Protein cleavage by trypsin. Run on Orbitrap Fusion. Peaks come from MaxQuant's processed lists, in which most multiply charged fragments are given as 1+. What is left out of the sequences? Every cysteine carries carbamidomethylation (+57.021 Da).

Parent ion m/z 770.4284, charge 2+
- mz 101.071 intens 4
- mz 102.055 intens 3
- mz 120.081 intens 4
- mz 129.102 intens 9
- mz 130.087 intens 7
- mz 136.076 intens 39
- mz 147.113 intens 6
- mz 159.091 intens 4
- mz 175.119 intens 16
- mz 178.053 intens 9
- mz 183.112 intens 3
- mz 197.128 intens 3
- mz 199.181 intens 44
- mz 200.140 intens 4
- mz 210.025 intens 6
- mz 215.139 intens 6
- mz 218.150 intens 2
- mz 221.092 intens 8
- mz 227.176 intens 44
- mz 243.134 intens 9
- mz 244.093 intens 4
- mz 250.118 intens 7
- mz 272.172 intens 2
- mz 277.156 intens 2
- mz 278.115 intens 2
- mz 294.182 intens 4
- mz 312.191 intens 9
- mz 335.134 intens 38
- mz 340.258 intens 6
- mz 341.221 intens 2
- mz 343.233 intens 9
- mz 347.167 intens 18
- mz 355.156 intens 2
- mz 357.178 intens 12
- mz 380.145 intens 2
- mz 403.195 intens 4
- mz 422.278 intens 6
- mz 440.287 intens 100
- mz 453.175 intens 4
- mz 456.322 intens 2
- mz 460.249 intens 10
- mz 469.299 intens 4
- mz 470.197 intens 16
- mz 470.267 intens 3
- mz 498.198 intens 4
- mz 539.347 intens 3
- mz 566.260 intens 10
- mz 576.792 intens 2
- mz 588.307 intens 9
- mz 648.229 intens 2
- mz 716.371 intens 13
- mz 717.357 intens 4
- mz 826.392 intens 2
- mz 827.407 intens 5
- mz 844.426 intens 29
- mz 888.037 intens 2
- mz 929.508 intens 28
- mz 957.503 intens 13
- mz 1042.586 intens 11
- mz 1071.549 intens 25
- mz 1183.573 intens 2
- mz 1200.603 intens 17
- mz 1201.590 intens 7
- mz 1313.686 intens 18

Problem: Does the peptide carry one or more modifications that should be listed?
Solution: None to report.

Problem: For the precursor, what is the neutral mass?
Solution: A neutral mass of 1538.842 Da follows from (m/z − 1.00728) × 2.

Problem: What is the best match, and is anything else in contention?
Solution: LIIENIQQQIGDR (0.99)

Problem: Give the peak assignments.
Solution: 175.12: y1, 347.17: y3, 460.25: y4, 588.31: y5, 716.37: y6, 844.43: y7, 957.50: y8, 1071.55: y9, 1200.60: y10, 1313.69: y11, 227.18: b2, 340.26: b3, 469.30: b4, 827.41: y7-NH3, 1183.57: y10-NH3, 199.18: a2, 357.18: IEN internal, 101.07: imm. Q, 102.06: imm. E

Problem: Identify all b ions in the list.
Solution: b2, b3 and b4.

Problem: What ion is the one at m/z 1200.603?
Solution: m/z 1200.603, ion y10, the last 10 residues (ENIQQQIGDR), charge 1+.

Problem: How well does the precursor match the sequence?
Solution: +0.4 ppm, based on a calculated m/z of 770.4281.

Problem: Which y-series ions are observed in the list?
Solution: y1, y3, y4, y5, y6, y7, y8, y9, y10 and y11.